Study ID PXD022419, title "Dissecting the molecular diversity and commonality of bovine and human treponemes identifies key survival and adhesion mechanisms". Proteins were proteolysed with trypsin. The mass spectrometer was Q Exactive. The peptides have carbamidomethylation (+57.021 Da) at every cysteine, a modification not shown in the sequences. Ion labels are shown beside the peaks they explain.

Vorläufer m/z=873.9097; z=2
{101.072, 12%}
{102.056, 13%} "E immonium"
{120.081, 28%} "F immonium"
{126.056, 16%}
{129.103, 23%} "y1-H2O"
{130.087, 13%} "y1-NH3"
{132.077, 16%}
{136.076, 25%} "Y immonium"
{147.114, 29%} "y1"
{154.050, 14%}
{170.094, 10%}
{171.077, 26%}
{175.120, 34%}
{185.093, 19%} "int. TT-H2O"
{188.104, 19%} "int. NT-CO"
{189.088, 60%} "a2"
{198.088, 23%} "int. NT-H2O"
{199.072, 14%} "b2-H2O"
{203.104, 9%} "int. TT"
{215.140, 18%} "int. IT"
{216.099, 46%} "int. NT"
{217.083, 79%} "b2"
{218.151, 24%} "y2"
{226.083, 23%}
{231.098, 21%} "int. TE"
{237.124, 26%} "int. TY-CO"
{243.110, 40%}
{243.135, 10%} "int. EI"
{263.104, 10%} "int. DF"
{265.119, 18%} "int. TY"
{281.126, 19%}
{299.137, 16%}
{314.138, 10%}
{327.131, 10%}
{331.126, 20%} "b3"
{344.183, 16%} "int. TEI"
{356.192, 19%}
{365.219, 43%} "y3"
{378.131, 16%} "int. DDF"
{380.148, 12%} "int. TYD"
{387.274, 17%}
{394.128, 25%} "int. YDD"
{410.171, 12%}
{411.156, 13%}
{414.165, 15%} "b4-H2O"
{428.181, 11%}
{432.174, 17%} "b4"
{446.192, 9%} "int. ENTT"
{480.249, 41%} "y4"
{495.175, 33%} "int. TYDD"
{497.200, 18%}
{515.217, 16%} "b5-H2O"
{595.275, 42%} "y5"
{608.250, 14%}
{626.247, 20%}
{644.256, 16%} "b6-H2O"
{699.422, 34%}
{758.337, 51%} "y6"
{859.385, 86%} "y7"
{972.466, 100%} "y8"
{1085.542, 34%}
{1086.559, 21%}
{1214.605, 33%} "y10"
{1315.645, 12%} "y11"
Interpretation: SENTTEIITYDDFAK, firm
Modified residues: none; Calculated monoisotopic mass: 1745.7996 Da; Mass error: +3.0 ppm; Bond coverage: 12 of 14; Order not fixed by the main ion series: S1-E2, E6-I7